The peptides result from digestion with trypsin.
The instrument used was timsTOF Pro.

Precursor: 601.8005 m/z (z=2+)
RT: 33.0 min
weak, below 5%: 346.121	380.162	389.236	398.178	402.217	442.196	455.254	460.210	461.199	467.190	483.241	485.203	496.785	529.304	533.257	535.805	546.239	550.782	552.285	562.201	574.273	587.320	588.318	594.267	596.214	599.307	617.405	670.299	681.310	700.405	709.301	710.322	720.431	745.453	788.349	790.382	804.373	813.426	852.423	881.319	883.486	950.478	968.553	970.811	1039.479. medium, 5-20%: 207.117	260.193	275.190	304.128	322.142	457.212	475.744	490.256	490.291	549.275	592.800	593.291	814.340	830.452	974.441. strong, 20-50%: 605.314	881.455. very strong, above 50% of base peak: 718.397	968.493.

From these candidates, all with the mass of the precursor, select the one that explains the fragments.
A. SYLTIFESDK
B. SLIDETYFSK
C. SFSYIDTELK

SFSYIDTELK, candidate C.

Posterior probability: 99%
Matched peaks: 968.493 [y8+] | 718.397 [y6+] | 881.455 [y7+] | 605.314 [y5+] | 322.142 [b3+] | 592.800 [precursor-H2O++] | 207.117 [a2+] | 490.291 [y4+] | 304.128 [b3-H2O+] | 475.744 [y8-H2O++] | 593.291 [precursor-NH3++] | 549.275 [y9-H2O++] | 260.193 [y2+] | 950.478 [y8-H2O+] | 389.236 [y3+] | 485.203 [b4+] | 467.190 [b4-H2O+] | 346.121 [internal DTE]